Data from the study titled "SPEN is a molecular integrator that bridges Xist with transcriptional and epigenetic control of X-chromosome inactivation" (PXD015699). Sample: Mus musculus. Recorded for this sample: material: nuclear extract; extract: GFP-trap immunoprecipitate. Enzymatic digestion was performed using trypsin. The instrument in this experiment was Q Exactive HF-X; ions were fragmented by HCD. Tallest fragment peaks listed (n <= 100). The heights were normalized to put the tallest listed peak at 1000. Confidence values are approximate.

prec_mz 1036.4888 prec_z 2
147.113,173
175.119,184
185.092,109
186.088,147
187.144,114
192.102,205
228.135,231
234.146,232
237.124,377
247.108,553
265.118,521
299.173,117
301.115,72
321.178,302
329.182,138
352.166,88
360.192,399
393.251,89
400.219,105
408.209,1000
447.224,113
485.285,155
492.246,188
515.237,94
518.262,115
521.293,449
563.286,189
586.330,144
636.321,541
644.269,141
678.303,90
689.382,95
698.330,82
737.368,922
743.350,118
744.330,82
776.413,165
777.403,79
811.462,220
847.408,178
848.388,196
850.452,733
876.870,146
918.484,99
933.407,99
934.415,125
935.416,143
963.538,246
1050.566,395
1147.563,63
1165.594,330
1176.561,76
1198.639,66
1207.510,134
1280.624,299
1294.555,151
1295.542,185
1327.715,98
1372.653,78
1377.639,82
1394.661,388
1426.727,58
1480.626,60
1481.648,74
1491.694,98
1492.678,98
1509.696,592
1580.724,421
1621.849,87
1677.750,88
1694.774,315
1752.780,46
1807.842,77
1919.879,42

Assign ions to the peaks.
y1 at 147.113 | y2 at 234.146 | y3 at 321.178 | y4 at 408.209 | y5 at 521.293 | y6 at 636.321 | y7 at 737.368 | y8 at 850.452 | y9 at 963.538 | y10 at 1050.566 | y11 at 1165.594 | y12 at 1280.624 | y13 at 1394.661 | y14 at 1509.696 | y15 at 1580.724 | y16 at 1694.774 | y17 at 1807.842 | b2 at 265.118 | b4 at 492.246 | b5 at 563.286 | b6 at 678.303 | y13-NH3 at 1377.639 | y14-H2O at 1491.694 | y14-NH3 at 1492.678 | y16-NH3 at 1677.750 | b2-H2O at 247.108 | b3-H2O at 360.192 | a2 at 237.124 | internal NA at 186.088 | internal LN at 228.135 | internal LNA at 299.173 | internal NAD at 301.115 | internal TLN at 329.182 | internal TLNA at 400.219

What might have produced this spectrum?
YTLNADNDDSLLTDISSSK
ID confidence: 0.99
Alternatives: none found